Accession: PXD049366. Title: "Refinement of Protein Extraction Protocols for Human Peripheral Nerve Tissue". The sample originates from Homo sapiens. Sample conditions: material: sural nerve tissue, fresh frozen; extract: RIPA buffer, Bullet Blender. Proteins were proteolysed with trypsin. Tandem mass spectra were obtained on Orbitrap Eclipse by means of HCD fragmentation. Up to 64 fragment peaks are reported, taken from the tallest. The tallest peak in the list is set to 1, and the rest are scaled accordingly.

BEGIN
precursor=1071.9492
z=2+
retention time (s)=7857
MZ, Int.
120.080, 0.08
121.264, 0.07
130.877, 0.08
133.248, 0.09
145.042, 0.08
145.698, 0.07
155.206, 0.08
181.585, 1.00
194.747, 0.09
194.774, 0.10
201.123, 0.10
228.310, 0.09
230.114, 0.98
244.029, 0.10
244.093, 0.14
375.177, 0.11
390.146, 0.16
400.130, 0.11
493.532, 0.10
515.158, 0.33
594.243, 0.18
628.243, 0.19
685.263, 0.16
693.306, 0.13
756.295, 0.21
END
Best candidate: (-17.03)-QC(+57.02)QDLGAFTESMVVFGC(+57.02)PN, probability 99%
Modifications: cyclisation to pyroglutamate on the N-terminus, carbamidomethylation on C2 and carbamidomethylation on C17 | Theoretical neutral mass: 2141.8856 Da | Precursor mass error: -0.8 ppm | Bonds covered: 9 of 18 | Order not fixed by the main ion series: Q1-Q3, F8-V13, F15-G16, P18-N19
What each peak is: y2 = 230.114, y3 = 390.146, y5 = 594.243, y6 = 693.306, b3 = 400.130, b4 = 515.158, b5 = 628.243, b6 = 685.263, b7 = 756.295, internal QD = 244.093, imm. F = 120.080